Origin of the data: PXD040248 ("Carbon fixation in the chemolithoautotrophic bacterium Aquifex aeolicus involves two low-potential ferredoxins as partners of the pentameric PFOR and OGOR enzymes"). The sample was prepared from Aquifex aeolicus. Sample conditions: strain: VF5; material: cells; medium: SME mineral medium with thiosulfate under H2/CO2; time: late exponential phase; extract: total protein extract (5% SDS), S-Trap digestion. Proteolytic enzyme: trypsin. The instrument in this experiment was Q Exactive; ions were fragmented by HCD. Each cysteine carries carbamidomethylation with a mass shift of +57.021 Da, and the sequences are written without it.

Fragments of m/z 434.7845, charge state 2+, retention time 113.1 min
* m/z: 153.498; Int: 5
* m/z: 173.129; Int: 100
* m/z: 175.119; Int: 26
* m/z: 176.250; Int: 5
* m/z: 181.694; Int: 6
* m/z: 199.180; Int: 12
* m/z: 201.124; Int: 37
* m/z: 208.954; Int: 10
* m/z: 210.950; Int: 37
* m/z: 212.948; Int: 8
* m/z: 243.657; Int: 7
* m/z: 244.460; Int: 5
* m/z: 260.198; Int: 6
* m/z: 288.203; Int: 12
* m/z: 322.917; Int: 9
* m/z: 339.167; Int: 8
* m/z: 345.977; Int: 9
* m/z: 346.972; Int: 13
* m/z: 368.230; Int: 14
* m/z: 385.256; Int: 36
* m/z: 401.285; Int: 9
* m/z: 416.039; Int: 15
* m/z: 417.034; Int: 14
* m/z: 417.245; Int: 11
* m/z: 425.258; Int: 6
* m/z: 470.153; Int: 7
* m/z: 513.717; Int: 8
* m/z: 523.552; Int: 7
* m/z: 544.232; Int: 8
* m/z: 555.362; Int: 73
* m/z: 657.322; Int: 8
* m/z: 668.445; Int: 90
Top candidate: SLLGLPIR
Posterior probability: 99%
Also possible: none close
PTMs: none
Chemical formula: C40H73N11O10
Precursor error: +0.3 ppm
Bond coverage: 5 of 7
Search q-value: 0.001
Species: Aquifex aeolicus
Specificity: one end was not made by the enzyme
Order taken from the database: S1-L2, G4-L5
Marked peaks:
ion	m/z
a2	173.129
y6	668.445
y5	555.362
b2	201.124
y3	385.256
y1	175.119
y3-NH3	368.230
y2	288.203